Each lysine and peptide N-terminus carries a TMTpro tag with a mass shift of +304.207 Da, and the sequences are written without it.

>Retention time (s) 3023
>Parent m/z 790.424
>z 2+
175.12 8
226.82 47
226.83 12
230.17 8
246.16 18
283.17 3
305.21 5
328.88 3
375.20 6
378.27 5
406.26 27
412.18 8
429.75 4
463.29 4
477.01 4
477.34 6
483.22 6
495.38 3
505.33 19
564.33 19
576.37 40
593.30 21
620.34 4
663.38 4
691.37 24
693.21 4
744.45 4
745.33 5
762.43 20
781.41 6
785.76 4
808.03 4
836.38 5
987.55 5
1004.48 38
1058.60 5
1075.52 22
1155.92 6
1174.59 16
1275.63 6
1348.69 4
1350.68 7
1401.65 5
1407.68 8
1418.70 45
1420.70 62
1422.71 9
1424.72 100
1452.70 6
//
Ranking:
#1 TVAPAGGEAFEAR [0.99]
Elemental formula: C63[13C]7H111N17[15N]2O22
Calculated mass: 1578.8327 Da
Intensity explained: 37%
Cleavages seen: 8 of 12
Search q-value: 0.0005
Ions assigned: 175.12 y1 | 246.16 y2 | 305.21 whole tag | 375.20 y3 | 378.27 a1 | 406.26 b1 | 412.18 int(PAGGE) | 477.34 a2 | 483.22 int(PAGGEA) | 505.33 b2 | 576.37 b3 | 593.30 y5 | 781.41 p-18^2+ | 836.38 y8 | 987.55 b8 | 1004.48 y10 | 1075.52 y11 | 1174.59 y12

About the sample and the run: The digesting enzyme was trypsin. The mass spectrometer was Orbitrap Fusion Lumos.